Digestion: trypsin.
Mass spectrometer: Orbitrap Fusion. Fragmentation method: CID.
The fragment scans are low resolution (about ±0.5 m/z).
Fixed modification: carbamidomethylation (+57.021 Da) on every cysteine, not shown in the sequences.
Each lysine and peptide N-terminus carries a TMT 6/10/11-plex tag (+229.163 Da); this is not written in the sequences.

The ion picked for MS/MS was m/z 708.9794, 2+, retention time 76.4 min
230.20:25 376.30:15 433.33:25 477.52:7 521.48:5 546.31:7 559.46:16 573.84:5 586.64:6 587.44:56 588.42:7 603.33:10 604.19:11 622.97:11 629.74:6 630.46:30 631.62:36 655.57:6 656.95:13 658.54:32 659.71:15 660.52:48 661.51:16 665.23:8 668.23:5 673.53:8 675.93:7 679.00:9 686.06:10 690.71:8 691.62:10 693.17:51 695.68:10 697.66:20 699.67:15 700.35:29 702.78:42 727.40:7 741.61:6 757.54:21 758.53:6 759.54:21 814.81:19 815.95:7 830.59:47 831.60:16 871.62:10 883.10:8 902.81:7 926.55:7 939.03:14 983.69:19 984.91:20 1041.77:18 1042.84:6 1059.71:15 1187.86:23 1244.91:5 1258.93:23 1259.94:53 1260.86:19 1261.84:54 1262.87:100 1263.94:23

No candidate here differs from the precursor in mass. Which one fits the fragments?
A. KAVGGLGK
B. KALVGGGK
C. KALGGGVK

Option A.

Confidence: very strong
Peak labels: y1 at 376.30, y2 at 433.33, b7(2+) at 521.48, y3 at 546.31, a1 at 559.46, b1 at 587.44, b1 13C at 588.42, y4 at 603.33, a2 at 630.46, b2 at 658.54, b2 13C at 659.71, y5 at 660.52, y5 13C at 661.51, precursor-H2O(2+) at 700.35, y6-H2O at 741.61, b3 at 757.54, b3 13C at 758.53, y6 at 759.54, y7 at 830.59, y7 13C at 831.60, b5 at 871.62, b7 at 1041.77, b7 13C at 1042.84